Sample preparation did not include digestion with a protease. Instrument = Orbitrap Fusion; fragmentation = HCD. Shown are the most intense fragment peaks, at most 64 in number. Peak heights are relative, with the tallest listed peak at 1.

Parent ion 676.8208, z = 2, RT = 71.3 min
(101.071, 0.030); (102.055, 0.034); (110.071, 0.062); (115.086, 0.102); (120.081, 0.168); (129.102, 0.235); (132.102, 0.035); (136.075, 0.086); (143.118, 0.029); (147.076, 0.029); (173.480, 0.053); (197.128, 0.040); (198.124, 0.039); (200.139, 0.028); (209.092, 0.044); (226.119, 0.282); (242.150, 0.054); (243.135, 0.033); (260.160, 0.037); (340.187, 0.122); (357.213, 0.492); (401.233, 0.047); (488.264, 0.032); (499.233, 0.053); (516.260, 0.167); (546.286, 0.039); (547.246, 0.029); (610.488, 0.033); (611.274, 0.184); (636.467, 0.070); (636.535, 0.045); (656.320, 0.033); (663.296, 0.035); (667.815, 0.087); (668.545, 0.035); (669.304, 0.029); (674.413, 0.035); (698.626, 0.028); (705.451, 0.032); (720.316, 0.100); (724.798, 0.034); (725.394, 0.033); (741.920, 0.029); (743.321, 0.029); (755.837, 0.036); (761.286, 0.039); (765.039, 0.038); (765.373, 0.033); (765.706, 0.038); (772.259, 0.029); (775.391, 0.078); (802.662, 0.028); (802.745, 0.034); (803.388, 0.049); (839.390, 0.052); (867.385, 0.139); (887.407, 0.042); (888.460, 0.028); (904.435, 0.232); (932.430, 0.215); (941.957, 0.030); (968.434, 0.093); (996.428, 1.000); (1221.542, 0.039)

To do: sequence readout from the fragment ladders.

Converting the precursor at m/z 676.8208 (2+) to neutral mass gives 1351.627 Da.

y ladder from the C-terminus, baseline water + proton = 19.018:
y1 132.102: +113.084 = L/I
y2 260.160: +128.058 = Q
y3 357.213: +97.053 = P
Step from the final y ion to the whole peptide (MH+): 995.42 = an unresolved gap

Reading from the N-terminal end, the b series starts at a proton (1.007):
b ion 401.233: +400.226 = an unresolved gap
b ion 516.260: +115.027 = D
b ion 663.296: +147.036 = M(+15.99)
b ion 720.316: +57.020 = G
b ion 867.385: +147.069 = F
b ion 996.428: +129.043 = E
b ion 1221.542: +225.114 = a gap that fits P + Q (order open)
Subtracting water and the last b ion from MH+: 113.08 = L/I

That gives (400.226 Da)DM(+15.99)GFEPQL; these steps do not settle the rest. I and L are not distinguished.

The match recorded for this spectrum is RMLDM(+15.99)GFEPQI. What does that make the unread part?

RML weighs 400.226, for the gap of 400.226.
Its calculated mass is 1351.626 Da, and the precursor gives 1351.627.

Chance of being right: 99%
Peak assignments: 132.102: y1; 260.160: y2; 357.213: y3; 401.233: b3; 516.260: b4; 663.296: b5; 720.316: b6; 867.385: b7; 996.428: b8; 547.246: b9^2; 1221.542: b10; 611.274: b10^2; 242.150: y2-H2O; 243.135: y2-NH3; 340.187: y3-NH3; 499.233: b4-NH3; 656.320: b6-CH4SO; 803.388: b7-CH4SO; 932.430: b8-CH4SO; 488.264: a4; 839.390: a7; 968.434: a8; 667.815: p-H2O^2; 198.124: int. PQ-CO; 226.119: int. PQ; 101.071: Imm-Q; 102.055: Imm-E; 120.081: Imm-F